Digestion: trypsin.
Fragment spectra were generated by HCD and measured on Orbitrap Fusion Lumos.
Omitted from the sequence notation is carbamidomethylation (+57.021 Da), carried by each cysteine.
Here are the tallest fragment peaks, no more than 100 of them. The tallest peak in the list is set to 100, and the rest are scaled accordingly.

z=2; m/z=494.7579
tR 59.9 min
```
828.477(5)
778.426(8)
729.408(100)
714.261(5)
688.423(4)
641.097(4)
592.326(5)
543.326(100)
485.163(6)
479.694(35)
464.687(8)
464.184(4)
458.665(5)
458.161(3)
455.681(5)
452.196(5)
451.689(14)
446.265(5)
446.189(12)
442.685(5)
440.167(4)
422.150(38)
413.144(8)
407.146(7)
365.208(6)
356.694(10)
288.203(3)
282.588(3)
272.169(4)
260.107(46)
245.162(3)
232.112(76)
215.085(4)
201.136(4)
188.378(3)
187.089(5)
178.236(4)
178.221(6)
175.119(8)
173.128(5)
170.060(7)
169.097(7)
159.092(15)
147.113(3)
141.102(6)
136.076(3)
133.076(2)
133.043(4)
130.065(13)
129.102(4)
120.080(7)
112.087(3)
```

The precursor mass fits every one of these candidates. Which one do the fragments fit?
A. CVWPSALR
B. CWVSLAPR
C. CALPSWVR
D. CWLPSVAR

A fits best.

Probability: 99%
Marked peaks:
- immonium R-NH3, 112.09
- a1, 133.04
- immonium W, 159.09
- y1, 175.12
- a2, 232.11
- b2, 260.11
- y5++, 272.17
- y2, 288.20
- y6-NH3++, 356.69
- y6++, 365.21
- b3, 446.19
- y4, 446.27
- y5, 543.33
- y6, 729.41
- y7, 828.48